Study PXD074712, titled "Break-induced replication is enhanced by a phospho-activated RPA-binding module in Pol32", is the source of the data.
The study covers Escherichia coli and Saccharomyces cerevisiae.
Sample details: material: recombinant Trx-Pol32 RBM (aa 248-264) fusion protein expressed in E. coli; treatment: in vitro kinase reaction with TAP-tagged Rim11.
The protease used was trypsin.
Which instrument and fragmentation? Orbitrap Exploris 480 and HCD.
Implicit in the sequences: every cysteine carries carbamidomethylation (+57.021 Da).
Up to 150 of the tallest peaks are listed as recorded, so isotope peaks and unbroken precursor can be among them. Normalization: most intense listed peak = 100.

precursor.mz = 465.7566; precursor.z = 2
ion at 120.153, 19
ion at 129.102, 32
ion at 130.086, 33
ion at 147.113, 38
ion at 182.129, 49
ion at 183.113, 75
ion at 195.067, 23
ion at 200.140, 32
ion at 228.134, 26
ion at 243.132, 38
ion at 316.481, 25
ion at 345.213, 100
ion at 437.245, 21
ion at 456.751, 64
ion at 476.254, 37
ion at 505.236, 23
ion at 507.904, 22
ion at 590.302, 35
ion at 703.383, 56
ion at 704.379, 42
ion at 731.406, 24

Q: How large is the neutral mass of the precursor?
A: By the relation M = (m/z − 1.00728) × 2, M is 929.499 Da.

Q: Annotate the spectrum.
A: 147.113 (y1 +K), 345.213 (y3 +PT), 476.254 (y4 +M), 590.302 (y5 +N), 703.383 (y6 +L), 228.134 (b2 +QV), 129.102 (y1-H2O), 130.086 (y1-NH3), 200.140 (a2), 456.751 (p-H2O 2+)

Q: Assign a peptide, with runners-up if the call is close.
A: QVLNMPTK
Certainty: near certain, 99%

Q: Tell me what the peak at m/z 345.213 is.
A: m/z 345.213 is y3: the last 3 residues (PTK), charge 1+.

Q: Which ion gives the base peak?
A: Peak m/z 345.213 -> y3: the last 3 residues (PTK), charge 1+.

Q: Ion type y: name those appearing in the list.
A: y1, y3, y4, y5 and y6.

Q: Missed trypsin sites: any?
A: None present.